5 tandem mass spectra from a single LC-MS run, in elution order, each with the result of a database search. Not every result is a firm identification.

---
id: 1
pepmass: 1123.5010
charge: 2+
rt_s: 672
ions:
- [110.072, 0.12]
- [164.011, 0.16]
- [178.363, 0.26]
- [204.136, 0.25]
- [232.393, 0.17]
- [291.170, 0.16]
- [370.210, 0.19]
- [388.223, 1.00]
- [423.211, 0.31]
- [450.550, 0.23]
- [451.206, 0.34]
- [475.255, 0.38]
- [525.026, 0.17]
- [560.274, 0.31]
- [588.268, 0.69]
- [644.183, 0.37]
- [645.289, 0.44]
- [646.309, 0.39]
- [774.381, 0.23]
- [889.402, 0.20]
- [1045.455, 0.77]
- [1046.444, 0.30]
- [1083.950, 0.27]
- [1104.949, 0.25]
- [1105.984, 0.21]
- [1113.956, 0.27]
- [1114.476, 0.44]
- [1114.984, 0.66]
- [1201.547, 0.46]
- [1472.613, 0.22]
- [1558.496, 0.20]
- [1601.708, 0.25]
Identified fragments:
| m/z | ion |
|---|---|
| 204.136 | y(2)+ +GK |
| 291.170 | y(3)+ +S |
| 388.223 | y(4)+ +P |
| 475.255 | y(5)+ +S |
| 646.309 | y(7)+ +GN |
| 774.381 | y(8)+ +Q |
| 889.402 | y(9)+ +D |
| 1201.547 | y(12)+ +PSQ |
| 1601.708 | y(16)+ |
| 451.206 | b(5)+ |
| 645.289 | b(6)+ +H(cam) |
| 1045.455 | b(10)+ |
| 1472.613 | b(14)+ |
| 370.210 | y(4)-H2O+ |
| 423.211 | a(5)+ |
| 1114.476 | parent-H2O++ |
| 1114.984 | parent-NH3++ |
| 110.072 | immonium H |
Ranking:
#1 GGQAHH(cam)GTQNPSQDQGNSPSGK	35%

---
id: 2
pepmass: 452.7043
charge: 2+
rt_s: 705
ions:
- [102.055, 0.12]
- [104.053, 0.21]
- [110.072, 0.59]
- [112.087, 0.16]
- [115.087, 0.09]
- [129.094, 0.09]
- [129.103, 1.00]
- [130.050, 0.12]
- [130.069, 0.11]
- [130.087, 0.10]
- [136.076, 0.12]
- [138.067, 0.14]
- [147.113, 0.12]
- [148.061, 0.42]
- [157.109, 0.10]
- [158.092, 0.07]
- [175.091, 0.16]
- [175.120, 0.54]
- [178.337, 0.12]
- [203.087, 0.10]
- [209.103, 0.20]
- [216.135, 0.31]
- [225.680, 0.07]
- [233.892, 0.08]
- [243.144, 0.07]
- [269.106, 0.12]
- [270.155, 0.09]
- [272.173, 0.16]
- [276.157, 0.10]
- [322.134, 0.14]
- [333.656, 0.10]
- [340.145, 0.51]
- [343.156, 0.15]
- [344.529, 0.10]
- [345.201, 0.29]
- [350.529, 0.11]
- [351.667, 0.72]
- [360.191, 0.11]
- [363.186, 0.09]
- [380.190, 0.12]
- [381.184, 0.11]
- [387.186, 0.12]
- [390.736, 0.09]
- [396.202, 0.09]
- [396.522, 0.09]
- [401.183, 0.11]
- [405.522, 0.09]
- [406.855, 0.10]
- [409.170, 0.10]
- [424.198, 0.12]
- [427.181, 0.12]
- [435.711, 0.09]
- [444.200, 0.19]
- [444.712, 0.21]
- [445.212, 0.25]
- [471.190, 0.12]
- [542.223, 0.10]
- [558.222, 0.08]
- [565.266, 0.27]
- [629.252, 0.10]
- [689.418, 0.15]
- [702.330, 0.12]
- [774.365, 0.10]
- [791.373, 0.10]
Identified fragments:
| m/z | ion |
|---|---|
| 148.061 | y(1)+ +E |
| 276.157 | y(2)+ +K |
| 363.186 | y(3)+ +S |
| 565.266 | y(5)+ +MA |
| 702.330 | y(6)+ +H |
| 351.667 | y(6)++ |
| 387.186 | y(7)++ +A |
| 203.087 | b(2)+ +MA |
| 340.145 | b(3)+ +H |
| 471.190 | b(4)+ +M |
| 542.223 | b(5)+ +A |
| 629.252 | b(6)+ +S |
| 130.050 | y(1)-H2O+ |
| 209.103 | y(4)-NH3++ |
| 343.156 | y(6)-NH3++ |
| 322.134 | b(3)-H2O+ |
| 175.091 | a(2)+ |
| 444.200 | parent-NH3++ |
| 216.135 | SK internal |
| 269.106 | HM internal |
| 102.055 | immonium E |
| 104.053 | immonium M |
| 110.072 | immonium H |
Ranking:
#1 MAHMASKE	99%
Formula: C36H61N11O12S2
Theoretical neutral mass: 903.3943 Da
Taxon: Homo sapiens
Peptide ends: one end was not made by the enzyme

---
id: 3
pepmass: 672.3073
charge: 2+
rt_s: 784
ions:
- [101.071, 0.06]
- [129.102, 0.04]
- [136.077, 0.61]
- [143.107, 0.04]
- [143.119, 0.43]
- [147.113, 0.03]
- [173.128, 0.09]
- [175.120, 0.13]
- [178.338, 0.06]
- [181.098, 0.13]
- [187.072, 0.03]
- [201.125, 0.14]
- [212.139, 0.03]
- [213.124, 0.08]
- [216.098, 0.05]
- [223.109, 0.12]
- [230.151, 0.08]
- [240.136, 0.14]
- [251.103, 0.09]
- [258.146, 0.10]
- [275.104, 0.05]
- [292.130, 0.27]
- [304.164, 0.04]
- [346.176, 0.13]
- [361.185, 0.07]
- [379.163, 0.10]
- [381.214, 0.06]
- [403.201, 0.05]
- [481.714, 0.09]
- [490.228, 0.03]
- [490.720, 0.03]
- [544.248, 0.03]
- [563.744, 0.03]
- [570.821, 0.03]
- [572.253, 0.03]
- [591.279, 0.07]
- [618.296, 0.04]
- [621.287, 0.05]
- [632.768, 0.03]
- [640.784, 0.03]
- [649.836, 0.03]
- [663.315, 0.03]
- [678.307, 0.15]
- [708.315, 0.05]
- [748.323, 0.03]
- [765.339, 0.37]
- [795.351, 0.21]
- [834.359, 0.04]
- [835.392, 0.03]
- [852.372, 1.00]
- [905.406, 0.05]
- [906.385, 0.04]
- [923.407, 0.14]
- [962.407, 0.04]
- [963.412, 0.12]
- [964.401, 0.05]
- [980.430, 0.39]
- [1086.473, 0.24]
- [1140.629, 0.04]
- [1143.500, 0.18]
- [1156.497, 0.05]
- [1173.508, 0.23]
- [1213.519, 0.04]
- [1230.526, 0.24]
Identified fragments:
| m/z | ion |
|---|---|
| 175.120 | y(1)+ +R |
| 361.185 | y(2)+ +E(cam) |
| 490.228 | y(3)+ +E |
| 591.279 | y(4)+ +T |
| 678.307 | y(5)+ +S |
| 765.339 | y(6)+ +S |
| 852.372 | y(7)+ +S |
| 980.430 | y(8)+ +Q |
| 490.720 | y(8)++ |
| 1143.500 | y(9)+ +Y |
| 572.253 | y(9)++ |
| 1230.526 | y(10)+ +S |
| 201.125 | b(2)+ +IS |
| 748.323 | y(6)-NH3+ |
| 834.359 | y(7)-H2O+ |
| 963.412 | y(8)-NH3+ |
| 481.714 | y(8)-H2O++ |
| 563.744 | y(9)-NH3++ |
| 1213.519 | y(10)-NH3+ |
| 346.176 | b(3)-H2O+ |
| 173.128 | a(2)+ |
| 663.315 | parent-H2O++ |
| 216.098 | QS internal |
| 223.109 | SY-CO internal |
| 251.103 | SY internal |
| 292.130 | YQ internal |
| 379.163 | SYQ internal |
| 101.071 | immonium Q |
| 136.077 | immonium Y |
Ranking:
#1 ISYQSSSTEE(cam)R	50%
#2 ISYQSSSTE(cam)ER	25%
Positional isomers that this scan does not fully resolve.

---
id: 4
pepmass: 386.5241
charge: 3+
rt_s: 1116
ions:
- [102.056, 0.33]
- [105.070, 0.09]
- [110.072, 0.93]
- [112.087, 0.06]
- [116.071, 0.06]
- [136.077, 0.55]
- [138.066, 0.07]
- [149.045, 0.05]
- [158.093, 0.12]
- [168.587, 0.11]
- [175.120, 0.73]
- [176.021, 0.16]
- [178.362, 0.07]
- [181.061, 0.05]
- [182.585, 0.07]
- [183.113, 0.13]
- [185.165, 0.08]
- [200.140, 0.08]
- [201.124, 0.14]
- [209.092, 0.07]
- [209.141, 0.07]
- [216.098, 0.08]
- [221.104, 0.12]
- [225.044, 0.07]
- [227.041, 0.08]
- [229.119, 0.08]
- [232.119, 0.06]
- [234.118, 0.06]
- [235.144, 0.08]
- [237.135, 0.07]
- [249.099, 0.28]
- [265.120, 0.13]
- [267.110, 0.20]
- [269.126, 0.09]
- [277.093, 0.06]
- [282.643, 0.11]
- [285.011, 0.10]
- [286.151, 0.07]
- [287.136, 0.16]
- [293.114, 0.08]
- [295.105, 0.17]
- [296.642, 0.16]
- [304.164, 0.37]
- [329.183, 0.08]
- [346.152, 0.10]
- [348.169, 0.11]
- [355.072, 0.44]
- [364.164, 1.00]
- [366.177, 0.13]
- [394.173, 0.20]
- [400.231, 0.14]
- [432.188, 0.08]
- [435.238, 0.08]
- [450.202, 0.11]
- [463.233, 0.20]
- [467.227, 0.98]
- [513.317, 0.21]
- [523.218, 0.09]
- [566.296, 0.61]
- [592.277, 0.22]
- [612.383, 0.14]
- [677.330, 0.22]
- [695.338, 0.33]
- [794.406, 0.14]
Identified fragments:
| m/z | ion |
|---|---|
| 175.120 | y(1)+ +R |
| 304.164 | y(2)+ +E |
| 467.227 | y(3)+ +Y |
| 234.118 | y(3)++ |
| 566.296 | y(4)+ +V |
| 695.338 | y(5)+ +E |
| 348.169 | y(5)++ |
| 794.406 | y(6)+ +V |
| 364.164 | b(3)+ +PEH |
| 182.585 | b(3)++ |
| 463.233 | b(4)+ +V |
| 232.119 | b(4)++ |
| 592.277 | b(5)+ +E |
| 296.642 | b(5)++ |
| 158.093 | y(1)-NH3+ |
| 286.151 | y(2)-H2O+ |
| 287.136 | y(2)-NH3+ |
| 450.202 | y(3)-NH3+ |
| 677.330 | y(5)-H2O+ |
| 209.092 | b(2)-H2O+ |
| 346.152 | b(3)-H2O+ |
| 435.238 | a(4)+ |
| 201.124 | VE-CO internal |
| 209.141 | HV-CO internal |
| 229.119 | VE internal |
| 237.135 | HV internal |
| 249.099 | EH-H2O internal |
| 265.120 | YE-CO internal |
| 267.110 | EH internal |
| 293.114 | YE internal |
| 366.177 | EHV internal |
| 102.056 | immonium E |
| 110.072 | immonium H |
| 112.087 | immonium R-NH3 |
| 136.077 | immonium Y |
Ranking:
#1 PEHVEVYER	99%
Formula: C51H76N14O17
Theoretical neutral mass: 1156.5513 Da
Taxon: Homo sapiens
Peptide ends: one end was not made by the enzyme

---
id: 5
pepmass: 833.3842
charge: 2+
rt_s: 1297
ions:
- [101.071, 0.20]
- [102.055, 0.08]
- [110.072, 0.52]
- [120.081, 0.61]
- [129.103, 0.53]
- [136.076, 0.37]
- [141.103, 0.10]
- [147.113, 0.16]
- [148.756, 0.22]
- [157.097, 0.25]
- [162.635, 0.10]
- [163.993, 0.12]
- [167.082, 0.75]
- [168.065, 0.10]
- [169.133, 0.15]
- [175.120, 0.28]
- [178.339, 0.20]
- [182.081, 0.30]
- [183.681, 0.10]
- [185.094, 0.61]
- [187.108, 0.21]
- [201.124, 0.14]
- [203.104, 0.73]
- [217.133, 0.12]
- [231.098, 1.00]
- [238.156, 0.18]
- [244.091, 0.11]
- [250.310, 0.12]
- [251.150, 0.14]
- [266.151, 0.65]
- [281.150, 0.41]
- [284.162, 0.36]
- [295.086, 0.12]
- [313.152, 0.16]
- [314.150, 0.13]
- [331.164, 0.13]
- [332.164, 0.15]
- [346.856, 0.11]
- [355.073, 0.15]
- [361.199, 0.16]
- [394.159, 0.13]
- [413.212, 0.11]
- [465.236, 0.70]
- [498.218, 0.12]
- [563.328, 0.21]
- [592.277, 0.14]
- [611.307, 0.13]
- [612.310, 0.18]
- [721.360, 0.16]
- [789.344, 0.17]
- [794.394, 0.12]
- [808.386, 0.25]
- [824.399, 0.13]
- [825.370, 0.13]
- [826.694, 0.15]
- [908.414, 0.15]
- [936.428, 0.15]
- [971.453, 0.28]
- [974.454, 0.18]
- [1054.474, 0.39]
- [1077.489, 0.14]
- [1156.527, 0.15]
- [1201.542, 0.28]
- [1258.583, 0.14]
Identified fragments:
| m/z | ion |
|---|---|
| 182.081 | y(1)+ +Y |
| 281.150 | y(2)+ +V |
| 465.236 | y(4)+ +PS |
| 612.310 | y(5)+ +F |
| 231.098 | b(2)+ +TE |
| 394.159 | b(3)+ +Y |
| 825.370 | b(7)+ |
| 1054.474 | b(9)+ +TQ |
| 1201.542 | b(10)+ +F |
| 908.414 | b(8)-H2O+ |
| 592.277 | b(10)-H2O++ |
| 203.104 | a(2)+ |
| 266.151 | PSV-H2O internal |
| 284.162 | PSV internal |
| 313.152 | SDK-H2O internal |
| 314.150 | FPS-H2O internal |
| 331.164 | SDK internal |
| 332.164 | FPS internal |
| 101.071 | immonium Q |
| 102.055 | immonium E |
| 120.081 | immonium F |
| 136.076 | immonium Y |
Ranking:
#1 TEYSDKTTQFPSVY	99%
Formula: C75H108N16O27
Theoretical neutral mass: 1664.7570 Da
Taxon: Homo sapiens
Peptide ends: one end was not made by the enzyme

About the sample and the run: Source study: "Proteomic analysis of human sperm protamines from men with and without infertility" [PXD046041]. The biological source of the sample is Homo sapiens. Recorded for this sample: material: sperm; extract: acid-extracted protamines, gel bands of protamine 1 and 2. The proteins had been digested by trypsin. The instrument in this experiment was Orbitrap Fusion Lumos.